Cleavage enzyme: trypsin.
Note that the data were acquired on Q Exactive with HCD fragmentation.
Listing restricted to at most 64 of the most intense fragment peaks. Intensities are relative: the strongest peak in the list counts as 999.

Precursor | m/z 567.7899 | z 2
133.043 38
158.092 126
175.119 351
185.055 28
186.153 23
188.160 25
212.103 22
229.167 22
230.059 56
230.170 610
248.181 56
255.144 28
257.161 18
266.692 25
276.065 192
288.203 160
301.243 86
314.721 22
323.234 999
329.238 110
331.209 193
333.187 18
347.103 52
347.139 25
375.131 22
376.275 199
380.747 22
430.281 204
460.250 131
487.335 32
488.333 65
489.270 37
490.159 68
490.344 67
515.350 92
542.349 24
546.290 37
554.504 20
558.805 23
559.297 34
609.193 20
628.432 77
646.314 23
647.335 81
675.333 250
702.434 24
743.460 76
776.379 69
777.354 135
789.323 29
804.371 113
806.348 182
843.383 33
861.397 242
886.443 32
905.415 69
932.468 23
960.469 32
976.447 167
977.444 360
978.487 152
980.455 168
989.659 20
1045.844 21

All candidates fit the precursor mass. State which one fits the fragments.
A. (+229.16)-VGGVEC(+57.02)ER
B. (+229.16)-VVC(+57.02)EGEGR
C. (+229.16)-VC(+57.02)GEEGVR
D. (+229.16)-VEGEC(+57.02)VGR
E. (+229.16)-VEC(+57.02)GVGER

C, (+229.16)-VC(+57.02)GEEGVR. Compare the matched b and y ions: 5 for A, 4 for B, 12 for C, 6 for D and 6 for E.

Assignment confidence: 99%
Fragment annotation:
230.17: cleaved tag
175.12: y1
675.33: b4
861.40: b6
331.21: y3
806.35: y7
460.25: y4
158.09: y1-NH3
804.37: b5
329.24: b1
301.24: a1
647.34: a4
776.38: a5
347.10: internal-C(+57.02)GE
133.04: imm(C(cam))
489.27: b2
546.29: b3
843.38: b6-H2O
960.47: b7
789.32: y7-NH3
646.31: y6
932.47: a7
257.16: y2-NH3